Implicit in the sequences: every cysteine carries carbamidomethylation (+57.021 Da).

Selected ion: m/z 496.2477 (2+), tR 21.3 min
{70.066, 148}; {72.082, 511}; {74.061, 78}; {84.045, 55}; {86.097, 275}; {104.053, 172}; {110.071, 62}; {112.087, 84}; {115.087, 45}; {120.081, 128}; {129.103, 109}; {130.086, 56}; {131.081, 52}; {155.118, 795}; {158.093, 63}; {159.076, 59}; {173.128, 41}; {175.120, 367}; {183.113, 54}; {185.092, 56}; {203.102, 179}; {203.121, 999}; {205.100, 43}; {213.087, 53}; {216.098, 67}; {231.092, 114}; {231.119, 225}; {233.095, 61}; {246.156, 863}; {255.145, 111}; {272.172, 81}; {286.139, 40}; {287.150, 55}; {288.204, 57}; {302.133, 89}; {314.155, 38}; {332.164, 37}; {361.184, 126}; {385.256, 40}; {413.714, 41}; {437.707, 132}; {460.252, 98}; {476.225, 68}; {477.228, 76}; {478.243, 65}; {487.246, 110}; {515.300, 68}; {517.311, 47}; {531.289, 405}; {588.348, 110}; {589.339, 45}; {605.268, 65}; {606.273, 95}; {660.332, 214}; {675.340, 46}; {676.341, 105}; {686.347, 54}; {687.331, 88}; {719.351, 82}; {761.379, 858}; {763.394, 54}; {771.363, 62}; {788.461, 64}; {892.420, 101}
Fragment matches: immonium V (72.082); immonium T (74.061); immonium E-H2O (84.045); immonium M (104.053); immonium R-NH3 (112.087); y1-NH3 (158.093); y1 (175.120); a2 (203.121); int. MT-CO (205.100); b2 (231.119); int. MT (233.095); y2 (246.156); int. AVD (286.139); int. TEA (302.133); b3-H2O (314.155); b3 (332.164); y3 (361.184); y8-H2O++ (437.707); y4 (460.252); p-H2O++ (487.246); y5 (531.289); y6 (660.332); y7 (761.379); y8 (892.420)
Sequence: VMTEAVDAR
Match confidence: confident
PTMs: none | Calculated mass: 990.4804 Da | Matched intensity: 60% | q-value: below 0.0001 | Organism: Frankia alni
Probably co-isolated: FRGDEIPR, charge 2, m/z 495.26; its peaks: y2 (272.172); y3 (385.256); b4 (476.225); b5 (605.268); y6 (686.347)

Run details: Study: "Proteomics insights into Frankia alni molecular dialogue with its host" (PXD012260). Source organism: Frankia alni ACN14a. Conditions of this sample: strain: ACN14a. Digested with trypsin. Note that the instrument was Q Exactive.